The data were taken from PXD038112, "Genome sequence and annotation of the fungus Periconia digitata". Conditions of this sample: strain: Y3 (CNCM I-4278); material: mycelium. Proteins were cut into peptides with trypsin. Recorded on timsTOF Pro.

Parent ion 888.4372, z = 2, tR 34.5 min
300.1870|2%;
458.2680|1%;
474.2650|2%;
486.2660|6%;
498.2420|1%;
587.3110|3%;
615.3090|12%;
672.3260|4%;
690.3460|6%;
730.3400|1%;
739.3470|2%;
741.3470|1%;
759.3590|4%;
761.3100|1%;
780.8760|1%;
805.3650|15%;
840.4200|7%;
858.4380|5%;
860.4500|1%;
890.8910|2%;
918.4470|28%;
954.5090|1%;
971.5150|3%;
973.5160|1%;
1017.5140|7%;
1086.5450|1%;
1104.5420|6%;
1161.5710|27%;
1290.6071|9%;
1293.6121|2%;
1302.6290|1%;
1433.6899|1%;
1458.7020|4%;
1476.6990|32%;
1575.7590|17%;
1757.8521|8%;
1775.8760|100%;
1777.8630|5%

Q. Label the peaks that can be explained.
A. {"1775.8760": "prec", "1476.6990": "y_13", "918.4470": "y_8", "1161.5710": "y_11", "1575.7590": "y_14", "805.3650": "y_7", "615.3090": "b_5", "1290.6071": "y_12", "1017.5140": "y_9", "840.4200": "b_8-H2O", "486.2660": "b_4", "690.3460": "y_6", "1104.5420": "y_10", "858.4380": "b_8", "759.3590": "b_7", "1458.7020": "y_13-H2O", "672.3260": "b_6", "971.5150": "b_9", "300.1870": "b_3", "474.2650": "y_4", "1086.5450": "b_10", "730.3400": "y_13-NH3++", "1302.6290": "b_12", "741.3470": "b_7-H2O"}

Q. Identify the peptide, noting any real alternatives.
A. SLVWEGSVLDSEEGIR
Chance of being right: 0.99

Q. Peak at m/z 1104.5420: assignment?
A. The ion observed at m/z 1104.5420 is y_10. It represents the last 10 residues (SVLDSEEGIR), charge 1+.

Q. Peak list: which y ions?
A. y4, y6, y7, y8, y9, y10, y11, y12, y13 and y14.